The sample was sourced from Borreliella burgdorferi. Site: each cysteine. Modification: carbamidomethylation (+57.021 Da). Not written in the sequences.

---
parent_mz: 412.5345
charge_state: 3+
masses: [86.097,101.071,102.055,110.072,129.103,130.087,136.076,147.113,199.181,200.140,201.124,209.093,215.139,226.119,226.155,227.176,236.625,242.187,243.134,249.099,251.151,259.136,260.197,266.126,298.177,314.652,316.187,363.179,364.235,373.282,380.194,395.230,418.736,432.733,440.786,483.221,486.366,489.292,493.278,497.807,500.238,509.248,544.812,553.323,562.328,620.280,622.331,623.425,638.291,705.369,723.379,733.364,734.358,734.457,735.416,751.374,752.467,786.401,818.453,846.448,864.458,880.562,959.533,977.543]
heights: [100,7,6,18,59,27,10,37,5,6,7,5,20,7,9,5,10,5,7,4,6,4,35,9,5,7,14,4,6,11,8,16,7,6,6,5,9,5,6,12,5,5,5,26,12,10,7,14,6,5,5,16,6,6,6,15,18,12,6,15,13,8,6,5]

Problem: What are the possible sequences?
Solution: (+42.01)-EEAELTNM(+15.99)IK, very high

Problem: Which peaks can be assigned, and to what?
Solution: y1 at 147.113; y2 at 260.197; y5 at 622.331; y6 at 735.416; y7 at 864.458; y7++ at 432.733; y1-H2O at 129.103; y1-NH3 at 130.087; y2-H2O at 242.187; y7-H2O at 846.448; immonium L/I at 86.097; immonium E at 102.055

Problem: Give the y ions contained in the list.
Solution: y1, y2, y5, y6 and y7.